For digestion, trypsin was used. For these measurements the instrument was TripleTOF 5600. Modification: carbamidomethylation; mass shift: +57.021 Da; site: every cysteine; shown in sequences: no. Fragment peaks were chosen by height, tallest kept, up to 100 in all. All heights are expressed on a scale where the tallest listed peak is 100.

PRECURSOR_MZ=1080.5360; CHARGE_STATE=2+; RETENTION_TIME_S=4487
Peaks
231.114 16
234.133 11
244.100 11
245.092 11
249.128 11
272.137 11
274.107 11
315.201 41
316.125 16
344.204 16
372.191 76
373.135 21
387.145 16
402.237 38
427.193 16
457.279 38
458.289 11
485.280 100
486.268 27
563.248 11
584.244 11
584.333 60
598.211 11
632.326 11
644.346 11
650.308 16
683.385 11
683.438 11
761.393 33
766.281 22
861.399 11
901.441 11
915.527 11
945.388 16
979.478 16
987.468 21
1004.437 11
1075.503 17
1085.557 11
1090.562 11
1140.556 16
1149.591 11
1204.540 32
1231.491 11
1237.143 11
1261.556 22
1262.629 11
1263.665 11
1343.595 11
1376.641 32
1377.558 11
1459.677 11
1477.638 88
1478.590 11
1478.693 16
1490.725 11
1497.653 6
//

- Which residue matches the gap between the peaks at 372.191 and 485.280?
  Peak-to-peak difference 113.089; matches leucine or isoleucine (L/I), residue mass 113.084.

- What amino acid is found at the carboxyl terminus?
  Lysine (K).

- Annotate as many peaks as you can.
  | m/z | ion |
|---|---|
| 485.280 | b4 |
| 1477.638 | y14 |
| 372.191 | b3 |
| 584.333 | b5 |
| 315.201 | y3 |
| 402.237 | y4 |
| 457.279 | a4 |
| 761.393 | y7 |
| 1204.540 | y11 |
| 1261.556 | y12 |
| 373.135 | int(QDE) |
| 1075.503 | y10 |
| 231.114 | a2 |
| 1085.557 | b10 |

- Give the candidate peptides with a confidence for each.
  (pyro)-QFLIVVTDGEAQDEVMSPAK 99%

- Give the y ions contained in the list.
  y3, y4, y7, y10, y11, y12 and y14.